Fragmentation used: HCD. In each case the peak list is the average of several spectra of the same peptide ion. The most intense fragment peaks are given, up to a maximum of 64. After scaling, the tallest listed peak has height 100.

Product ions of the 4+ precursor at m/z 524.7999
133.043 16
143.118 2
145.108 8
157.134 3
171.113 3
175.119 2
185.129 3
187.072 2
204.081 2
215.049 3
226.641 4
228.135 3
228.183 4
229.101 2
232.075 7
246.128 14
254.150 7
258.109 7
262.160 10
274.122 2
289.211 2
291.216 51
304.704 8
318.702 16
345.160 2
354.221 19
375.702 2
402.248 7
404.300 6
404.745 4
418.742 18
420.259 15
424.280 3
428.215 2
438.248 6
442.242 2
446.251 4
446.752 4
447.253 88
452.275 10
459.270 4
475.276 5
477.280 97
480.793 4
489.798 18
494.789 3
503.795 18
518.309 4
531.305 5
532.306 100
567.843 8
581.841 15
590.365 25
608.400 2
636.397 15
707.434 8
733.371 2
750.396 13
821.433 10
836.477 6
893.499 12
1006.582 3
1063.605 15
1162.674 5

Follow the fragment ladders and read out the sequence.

Charge 4+ and m/z 524.7999 put the neutral mass of the precursor at 2095.170 Da.

The y series is read from the C-terminus and starts from water plus a proton (19.018):
y1 291.216: +272.198 = K(+144.10)
y2 420.259: +129.043 = E
y3 477.280: +57.021 = G
y4 590.365: +113.085 = L/I
y ion 750.396: +160.031 = a gap that could be C + G
y ion 821.433: +71.037 = A
From the last y ion to the whole peptide (MH+): 1274.74 = a stretch of undetermined residues

Reading from the N-terminal end, the b series starts at a proton (1.007):
b ion 452.275: +451.268 = a stretch of undetermined residues
b ion 636.397: +184.122 = a gap that could be A + L/I
b ion 707.434: +71.037 = A
b ion 836.477: +129.043 = E
b ion 893.499: +57.022 = G
b ion 1006.582: +113.083 = L/I
b ion 1063.605: +57.023 = G
b ion 1162.674: +99.069 = V

Between the cleavages of b 1162.674 and y 821.433, by the precursor mass: 113.08 = L/I

These steps get as far as [451.268 Da][184.122 Da]AEGLGVLA[160.031 Da]LGEK[iTRAQ4plex], leaving the gaps open. I and L are not distinguished.

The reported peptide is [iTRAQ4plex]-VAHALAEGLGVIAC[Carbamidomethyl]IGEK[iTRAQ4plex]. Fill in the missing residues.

451.268 = [iTRAQ4plex]-VAH (calculated 451.267)
184.122 = AL (calculated 184.121)
160.031 = C[Carbamidomethyl] (calculated 160.031)
The whole peptide comes to 2095.170 Da, against 2095.170 measured.

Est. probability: 0.99
Interpreted peaks:
mz,ion
133.04,Imm-C(cam)
143.12,internal GL-CO
145.11,tag ion
157.13,internal AL-CO
171.11,internal GL
185.13,internal AL
187.07,internal EG
204.08,internal AC[Carbamidomethyl]-CO
226.64,b3++
228.14,internal GLG
232.08,internal AC[Carbamidomethyl]
246.13,internal C[Carbamidomethyl]I-CO
258.11,internal AEG
262.16,b4++
274.12,internal C[Carbamidomethyl]I
291.22,y1
318.70,b5++
345.16,internal IAC[Carbamidomethyl]
354.22,b6++
375.70,y5++
402.25,y2-H2O
418.74,b7++
420.26,y2
424.28,a3
438.25,b8-H2O++
446.25,y16++++
447.25,b8++
452.28,b3
459.27,y3-H2O
477.28,y3
494.79,b9-H2O++
503.80,b9++
532.31,b10++
581.84,b11++
590.37,y4
608.40,a5
636.40,b5
707.43,b6
733.37,y5-NH3
750.40,y5
821.43,y6
836.48,b7
893.50,b8
1006.58,b9
1063.61,b10
1162.67,b11